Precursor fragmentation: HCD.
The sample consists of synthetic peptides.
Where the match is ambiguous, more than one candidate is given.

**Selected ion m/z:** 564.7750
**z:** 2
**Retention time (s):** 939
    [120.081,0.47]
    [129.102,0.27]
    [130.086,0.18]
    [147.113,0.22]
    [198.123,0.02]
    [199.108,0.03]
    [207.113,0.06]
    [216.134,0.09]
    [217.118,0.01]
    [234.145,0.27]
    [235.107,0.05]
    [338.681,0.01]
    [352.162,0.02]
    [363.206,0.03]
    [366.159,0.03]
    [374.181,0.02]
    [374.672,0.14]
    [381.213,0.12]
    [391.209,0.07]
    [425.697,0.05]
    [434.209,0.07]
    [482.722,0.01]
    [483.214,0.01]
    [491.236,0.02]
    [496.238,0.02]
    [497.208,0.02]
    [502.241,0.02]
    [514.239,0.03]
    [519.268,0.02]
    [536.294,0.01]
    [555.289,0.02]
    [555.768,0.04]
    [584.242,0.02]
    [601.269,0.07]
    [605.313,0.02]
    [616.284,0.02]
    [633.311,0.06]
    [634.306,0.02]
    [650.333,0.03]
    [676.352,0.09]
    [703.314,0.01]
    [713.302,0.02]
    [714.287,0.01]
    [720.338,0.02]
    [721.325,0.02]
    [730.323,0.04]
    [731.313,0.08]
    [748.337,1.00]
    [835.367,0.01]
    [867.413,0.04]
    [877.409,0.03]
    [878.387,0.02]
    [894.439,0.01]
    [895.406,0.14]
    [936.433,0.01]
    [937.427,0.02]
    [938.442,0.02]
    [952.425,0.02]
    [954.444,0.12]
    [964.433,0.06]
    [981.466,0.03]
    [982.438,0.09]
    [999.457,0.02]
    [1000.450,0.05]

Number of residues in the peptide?
Residues: 9.

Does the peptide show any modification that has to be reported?
The answer is no.

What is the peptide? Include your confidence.
1. FSRQNDFSK	0.99

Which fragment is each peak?
F immonium 120.081
y1-H2O 129.102
y1-NH3 130.086
y1 147.113
a2 207.113
y2-H2O 216.134
y2-NH3 217.118
y2 234.145
b2 235.107
y3-H2O 363.206
b6-NH3 2+ 366.159
b3-NH3 374.181
b6 2+ 374.672
y3 381.213
b3 391.209
b8-H2O 2+ 482.722
b8-NH3 2+ 483.214
y8 2+ 491.236
y4 496.238
b4-NH3 502.241
int(RQND) 514.239
b4 519.268
prec-H2O 2+ 555.768
a5 605.313
b5-NH3 616.284
b5 633.311
y6-H2O 720.338
b6-H2O 730.323
b6-NH3 731.313
b6 748.337
a7 867.413
b7-NH3 878.387
y7 894.439
b7 895.406
a8 954.444
b8-H2O 964.433
y8 981.466
b8 982.438